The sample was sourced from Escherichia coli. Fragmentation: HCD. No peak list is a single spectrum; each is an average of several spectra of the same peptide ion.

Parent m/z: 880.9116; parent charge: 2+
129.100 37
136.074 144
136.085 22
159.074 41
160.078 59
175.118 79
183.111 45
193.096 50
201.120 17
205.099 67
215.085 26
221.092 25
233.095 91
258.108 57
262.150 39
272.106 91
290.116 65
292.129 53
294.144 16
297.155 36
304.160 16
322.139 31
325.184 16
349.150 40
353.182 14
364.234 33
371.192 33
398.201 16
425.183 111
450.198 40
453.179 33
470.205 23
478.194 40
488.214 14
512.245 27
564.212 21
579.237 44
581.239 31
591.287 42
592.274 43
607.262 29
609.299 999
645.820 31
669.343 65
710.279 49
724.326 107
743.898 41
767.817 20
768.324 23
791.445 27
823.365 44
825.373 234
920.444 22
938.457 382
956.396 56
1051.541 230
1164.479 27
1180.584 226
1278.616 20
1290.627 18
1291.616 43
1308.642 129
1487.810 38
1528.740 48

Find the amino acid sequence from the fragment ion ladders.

Precursor m/z 880.9116 at 2+ works out to 1759.809 Da neutral mass.

Starting from water plus a proton (19.018), the y series reads from the C-terminus:
y1 175.118: +156.100 = R
y2 262.150: +87.032 = S
y4 512.245: +250.095 = a gap, perhaps C + F, or S + Y
y5 609.299: +97.054 = P
y6 724.326: +115.027 = D
y7 825.373: +101.047 = T
y8 938.457: +113.084 = L/I
y9 1051.541: +113.084 = L/I
y10 1180.584: +129.043 = E
y11 1308.642: +128.058 = Q
y13 1528.740: +220.098 = a gap, perhaps G + Y
MH+ minus the last y ion: 232.08 = a gap, perhaps M + T

b fragments, read from the N-terminus, starting with one proton (1.007):
b2 233.095: +232.088 = a gap, perhaps M + T
b3 290.116: +57.021 = G
b4 453.179: +163.063 = Y
b5 581.239: +128.060 = Q
b6 710.279: +129.040 = E
b7 823.365: +113.086 = L/I

Putting the steps together: {232.088}GYQELLTDP{250.095}SR. This is not a full sequence. Any L could be I.

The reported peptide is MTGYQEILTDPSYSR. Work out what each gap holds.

Gap 232.088 -> MT (232.088)
Gap 250.095 -> SY (250.095)
Whole peptide: calculated 1759.809 Da, measured 1759.809.

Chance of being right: 99%
Assigned peaks: 175.12: y(1), 262.15: y(2), 512.25: y(4), 609.30: y(5), 724.33: y(6), 825.37: y(7), 938.46: y(8), 1051.54: y(9), 1180.58: y(10), 1308.64: y(11), 1528.74: y(13), 233.10: b(2), 290.12: b(3), 453.18: b(4), 581.24: b(5), 710.28: b(6), 823.37: b(7), 591.29: y(5)-H2O, 592.27: y(5)-NH3, 920.44: y(8)-H2O, 1290.63: y(11)-H2O, 1291.62: y(11)-NH3, 645.82: y(11)-H2O^2, 215.09: b(2)-H2O, 272.11: b(3)-H2O, 564.21: b(5)-NH3, 205.10: a(2), 425.18: a(4), 159.07: internal-TG, 193.10: internal-GY-CO, 221.09: internal-GY, 258.11: internal-QE, 292.13: internal-YQ, 322.14: internal-TGY, 349.15: internal-GYQ, 353.18: internal-QEI-H2O, 371.19: internal-QEI, 450.20: internal-TGYQ, 478.19: internal-GYQE, 136.07: imm. Y